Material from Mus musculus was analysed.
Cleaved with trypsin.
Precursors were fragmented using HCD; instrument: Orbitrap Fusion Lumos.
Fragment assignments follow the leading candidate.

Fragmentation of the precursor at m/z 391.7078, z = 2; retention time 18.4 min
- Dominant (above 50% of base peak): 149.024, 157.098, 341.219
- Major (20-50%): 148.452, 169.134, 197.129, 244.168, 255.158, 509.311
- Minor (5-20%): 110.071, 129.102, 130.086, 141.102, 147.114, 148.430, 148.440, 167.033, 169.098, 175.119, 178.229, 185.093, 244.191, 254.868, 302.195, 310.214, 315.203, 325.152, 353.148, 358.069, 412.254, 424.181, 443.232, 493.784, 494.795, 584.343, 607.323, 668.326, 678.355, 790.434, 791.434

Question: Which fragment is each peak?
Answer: 129.102 [y1-H2O], 130.086 [y1-NH3], 147.114 [y1], 244.168 [y2], 255.158 [y5(2+)], 341.219 [y3], 353.148 [b4-H2O], 412.254 [y4], 424.181 [b5-H2O], 509.311 [y5]

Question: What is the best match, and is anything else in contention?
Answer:
* EGSPAPPK: very high

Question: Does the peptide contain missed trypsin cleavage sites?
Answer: It has none.

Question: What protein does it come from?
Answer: Protein mono-ADP-ribosyltransferase PARP14 (Parp14, Q2EMV9), residues 1398 to 1405.